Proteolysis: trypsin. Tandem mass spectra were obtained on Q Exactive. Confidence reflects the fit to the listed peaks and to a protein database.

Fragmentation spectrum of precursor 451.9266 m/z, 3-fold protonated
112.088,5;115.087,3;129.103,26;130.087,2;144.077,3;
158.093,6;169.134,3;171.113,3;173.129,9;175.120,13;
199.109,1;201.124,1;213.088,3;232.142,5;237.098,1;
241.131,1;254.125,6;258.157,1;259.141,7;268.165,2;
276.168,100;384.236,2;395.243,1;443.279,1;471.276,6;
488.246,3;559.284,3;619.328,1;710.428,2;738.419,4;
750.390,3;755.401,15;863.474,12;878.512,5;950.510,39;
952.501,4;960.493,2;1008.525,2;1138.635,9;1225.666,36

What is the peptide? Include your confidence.
KSINRPVAPDTR
Estimated confidence: confident, 99%

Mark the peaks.
m/z 112.088: immonium R-NH3
m/z 158.093: y1-NH3
m/z 171.113: internal VA
m/z 173.129: internal SI-CO
m/z 175.120: y1
m/z 199.109: b2-NH3
m/z 201.124: internal SI
m/z 213.088: internal PD
m/z 258.157: y2-H2O
m/z 259.141: y2-NH3
m/z 268.165: internal PVA
m/z 276.168: y2
m/z 384.236: internal INR
m/z 488.246: y4
m/z 559.284: y5
m/z 755.401: y7
m/z 1008.525: y9-NH3
m/z 1138.635: y10
m/z 1225.666: y11